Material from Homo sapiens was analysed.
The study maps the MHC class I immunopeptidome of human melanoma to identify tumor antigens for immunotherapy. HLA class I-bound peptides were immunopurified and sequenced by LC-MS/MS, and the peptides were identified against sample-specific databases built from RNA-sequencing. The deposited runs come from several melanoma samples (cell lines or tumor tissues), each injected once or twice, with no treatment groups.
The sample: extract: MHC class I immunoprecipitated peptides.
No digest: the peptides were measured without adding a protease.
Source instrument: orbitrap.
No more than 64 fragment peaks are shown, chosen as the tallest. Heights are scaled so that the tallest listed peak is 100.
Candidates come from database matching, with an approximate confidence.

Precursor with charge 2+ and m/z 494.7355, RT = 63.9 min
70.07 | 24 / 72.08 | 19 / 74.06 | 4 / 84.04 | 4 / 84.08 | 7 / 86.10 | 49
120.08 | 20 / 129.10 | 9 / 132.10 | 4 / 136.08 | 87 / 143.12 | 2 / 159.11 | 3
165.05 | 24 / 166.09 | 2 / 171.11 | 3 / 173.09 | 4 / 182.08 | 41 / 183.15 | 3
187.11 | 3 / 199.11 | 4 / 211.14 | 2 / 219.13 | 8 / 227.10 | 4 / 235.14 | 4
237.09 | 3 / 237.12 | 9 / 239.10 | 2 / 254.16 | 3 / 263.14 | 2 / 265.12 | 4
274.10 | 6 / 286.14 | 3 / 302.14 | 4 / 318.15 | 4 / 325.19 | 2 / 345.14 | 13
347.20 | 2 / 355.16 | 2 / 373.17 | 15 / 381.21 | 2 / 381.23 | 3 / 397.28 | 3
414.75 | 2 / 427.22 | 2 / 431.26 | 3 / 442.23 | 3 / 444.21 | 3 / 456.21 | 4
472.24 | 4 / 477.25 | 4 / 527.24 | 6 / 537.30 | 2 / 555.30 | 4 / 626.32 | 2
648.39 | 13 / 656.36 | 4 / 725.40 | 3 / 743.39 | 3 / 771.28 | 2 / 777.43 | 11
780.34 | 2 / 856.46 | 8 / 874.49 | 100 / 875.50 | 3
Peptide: VSDAVATYY
Match confidence: 99%
Modified residues: none; Molecular formula: C45H65N9O16; Calculated mass: 987.4549 Da; Matched intensity: 34%; Source protein: DNA polymerase epsilon catalytic subunit A (POLE, Q07864); Residues: 460-468; Organism: Homo sapiens
Ions assigned: y1 = 182.08, y2 = 345.14, b2 = 187.11, b3 = 302.14, b4 = 373.17, b5 = 472.24, b4-H2O = 355.16, b7-H2O = 626.32, a2 = 159.11, int. SDA = 274.10, int. DAV = 286.14, imm. V = 72.08, imm. T = 74.06, imm. Y = 136.08